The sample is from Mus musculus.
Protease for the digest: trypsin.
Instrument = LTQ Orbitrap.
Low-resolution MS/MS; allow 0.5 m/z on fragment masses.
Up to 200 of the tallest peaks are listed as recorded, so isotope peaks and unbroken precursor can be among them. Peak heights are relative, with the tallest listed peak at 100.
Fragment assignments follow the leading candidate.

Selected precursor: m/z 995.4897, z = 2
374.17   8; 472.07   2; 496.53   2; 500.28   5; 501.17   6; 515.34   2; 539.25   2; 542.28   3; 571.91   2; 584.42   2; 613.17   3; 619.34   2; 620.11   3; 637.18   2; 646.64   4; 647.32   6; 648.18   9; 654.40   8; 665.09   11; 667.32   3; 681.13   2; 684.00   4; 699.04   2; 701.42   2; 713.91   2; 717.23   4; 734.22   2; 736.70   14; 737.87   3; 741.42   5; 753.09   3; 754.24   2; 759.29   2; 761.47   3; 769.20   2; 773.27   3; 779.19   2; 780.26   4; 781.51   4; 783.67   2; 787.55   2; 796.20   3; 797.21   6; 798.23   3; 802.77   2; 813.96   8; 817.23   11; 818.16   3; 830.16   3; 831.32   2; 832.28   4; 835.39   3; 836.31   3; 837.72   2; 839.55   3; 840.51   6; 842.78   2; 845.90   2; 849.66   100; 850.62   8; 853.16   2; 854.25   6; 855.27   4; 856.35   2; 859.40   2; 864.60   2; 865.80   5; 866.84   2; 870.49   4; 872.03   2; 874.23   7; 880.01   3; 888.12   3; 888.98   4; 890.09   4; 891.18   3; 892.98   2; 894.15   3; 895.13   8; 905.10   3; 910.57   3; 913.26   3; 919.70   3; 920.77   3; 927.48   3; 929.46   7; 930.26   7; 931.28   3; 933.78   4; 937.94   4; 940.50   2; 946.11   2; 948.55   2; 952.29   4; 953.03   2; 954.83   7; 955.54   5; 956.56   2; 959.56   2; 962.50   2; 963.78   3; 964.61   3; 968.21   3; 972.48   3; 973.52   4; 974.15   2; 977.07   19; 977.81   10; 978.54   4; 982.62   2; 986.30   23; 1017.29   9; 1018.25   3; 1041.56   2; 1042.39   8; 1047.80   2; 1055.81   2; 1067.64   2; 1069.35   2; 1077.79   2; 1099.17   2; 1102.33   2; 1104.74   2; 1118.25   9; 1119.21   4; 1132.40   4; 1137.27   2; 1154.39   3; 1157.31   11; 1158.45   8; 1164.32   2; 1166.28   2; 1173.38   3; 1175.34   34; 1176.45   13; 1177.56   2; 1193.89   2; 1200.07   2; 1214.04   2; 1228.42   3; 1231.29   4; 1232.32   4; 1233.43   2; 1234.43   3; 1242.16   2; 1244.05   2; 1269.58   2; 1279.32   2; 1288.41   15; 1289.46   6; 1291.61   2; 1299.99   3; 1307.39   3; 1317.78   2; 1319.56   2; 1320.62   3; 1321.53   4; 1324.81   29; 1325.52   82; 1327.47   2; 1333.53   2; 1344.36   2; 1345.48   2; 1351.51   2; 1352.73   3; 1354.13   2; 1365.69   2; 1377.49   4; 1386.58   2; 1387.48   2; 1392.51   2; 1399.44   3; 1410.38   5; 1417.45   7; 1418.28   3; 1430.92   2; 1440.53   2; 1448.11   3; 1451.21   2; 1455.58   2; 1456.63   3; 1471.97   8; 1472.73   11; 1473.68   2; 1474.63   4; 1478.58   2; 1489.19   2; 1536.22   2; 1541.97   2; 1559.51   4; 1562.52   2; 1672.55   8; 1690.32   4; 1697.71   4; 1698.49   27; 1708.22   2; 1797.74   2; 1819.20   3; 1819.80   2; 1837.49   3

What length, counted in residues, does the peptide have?
Residues: 16.

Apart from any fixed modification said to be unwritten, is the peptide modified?
Yes. Present: a heavy SILAC label on K16.

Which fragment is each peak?
542.28 -> y4, 613.17 -> y5, 741.42 -> y6, 1042.39 -> y9, 1228.42 -> y10, 1325.52 -> y11, 1472.73 -> y12, 736.70 -> y12(2+), 1698.49 -> y14, 849.66 -> y14(2+), 665.09 -> b5, 1377.49 -> b11, 501.17 -> b4-17, 648.18 -> b5-17, 1017.29 -> b8-18, 1132.40 -> b9-18, 1559.51 -> b13-18, 1672.55 -> b14-18, 986.30 -> p-18(2+), 1473.68 -> y12+i

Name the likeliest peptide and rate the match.
#1 QYPEFPWSDVQAEIFK(+6), probability 99%

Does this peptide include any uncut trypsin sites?
None were missed.

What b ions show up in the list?
b5 and b11.